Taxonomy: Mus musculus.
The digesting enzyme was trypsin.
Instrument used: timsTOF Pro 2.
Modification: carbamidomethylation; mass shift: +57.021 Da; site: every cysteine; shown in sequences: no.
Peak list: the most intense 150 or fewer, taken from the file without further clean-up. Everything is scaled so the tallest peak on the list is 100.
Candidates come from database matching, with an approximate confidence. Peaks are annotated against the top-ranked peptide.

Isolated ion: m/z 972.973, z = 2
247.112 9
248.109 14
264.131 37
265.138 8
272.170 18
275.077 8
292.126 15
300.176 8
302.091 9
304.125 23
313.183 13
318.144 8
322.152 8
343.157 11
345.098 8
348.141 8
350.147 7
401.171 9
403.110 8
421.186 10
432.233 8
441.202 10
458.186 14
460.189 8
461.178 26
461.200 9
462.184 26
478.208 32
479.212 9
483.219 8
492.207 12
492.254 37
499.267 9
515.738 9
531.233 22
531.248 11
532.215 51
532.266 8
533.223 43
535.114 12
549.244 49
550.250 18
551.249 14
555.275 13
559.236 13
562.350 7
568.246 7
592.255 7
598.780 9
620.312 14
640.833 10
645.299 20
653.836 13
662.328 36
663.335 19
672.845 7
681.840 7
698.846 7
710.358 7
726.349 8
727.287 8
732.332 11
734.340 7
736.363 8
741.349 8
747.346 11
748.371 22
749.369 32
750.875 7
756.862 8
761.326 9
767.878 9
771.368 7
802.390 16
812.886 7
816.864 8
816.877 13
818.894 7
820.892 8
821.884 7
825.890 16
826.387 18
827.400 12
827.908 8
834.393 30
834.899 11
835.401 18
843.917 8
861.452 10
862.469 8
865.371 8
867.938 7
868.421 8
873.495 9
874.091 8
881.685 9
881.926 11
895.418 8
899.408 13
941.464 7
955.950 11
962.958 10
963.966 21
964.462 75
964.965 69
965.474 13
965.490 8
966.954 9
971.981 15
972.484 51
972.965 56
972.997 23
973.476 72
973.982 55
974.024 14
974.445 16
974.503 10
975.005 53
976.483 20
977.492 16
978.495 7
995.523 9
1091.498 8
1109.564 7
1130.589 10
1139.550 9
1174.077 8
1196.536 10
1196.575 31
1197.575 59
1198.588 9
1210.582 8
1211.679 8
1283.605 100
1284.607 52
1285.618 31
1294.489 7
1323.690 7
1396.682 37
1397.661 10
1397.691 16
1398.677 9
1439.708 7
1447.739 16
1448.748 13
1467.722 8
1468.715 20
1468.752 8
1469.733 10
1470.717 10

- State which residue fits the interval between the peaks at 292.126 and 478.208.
  It works out to 186.082, which fits tryptophan (W) (residue mass 186.079).

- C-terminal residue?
  Arginine, R.

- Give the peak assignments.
  272.170 → y2
492.254 → y4
620.312 → y5
748.371 → y6
861.452 → y7
976.483 → y8
1139.550 → y9
1196.575 → y10
598.780 → y10²⁺
1283.605 → y11
1396.682 → y12
698.846 → y12²⁺
1467.722 → y13
827.400 → y14²⁺
292.126 → b2
478.208 → b3
549.244 → b4
662.328 → b5
749.369 → b6
1197.575 → b10
818.894 → y14-NH3²⁺
460.189 → b3-H2O
461.178 → b3-NH3
531.233 → b4-H2O
532.215 → b4-NH3
645.299 → b5-NH3
732.332 → b6-NH3
264.131 → a2
963.966 → precursor-H2O²⁺
964.462 → precursor-NH3²⁺
972.965 → precursor²⁺
318.144 → internal-GYP
322.152 → internal-YW-CO
350.147 → internal-YW
421.186 → internal-YWA
479.212 → b3+i
550.250 → b4+i
663.335 → b5+i
827.908 → y14²⁺+i
964.965 → precursor-NH3²⁺+i
965.474 → precursor-NH3²⁺+2i
977.492 → y8+i
978.495 → y8+2i
1198.588 → b10+i
1284.607 → y11+i
1285.618 → y11+2i
1397.691 → y12+i

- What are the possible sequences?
  - QYWALSGYDLQQGYPR [firm, 99%]

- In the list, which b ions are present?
  b2, b3, b4, b5, b6 and b10.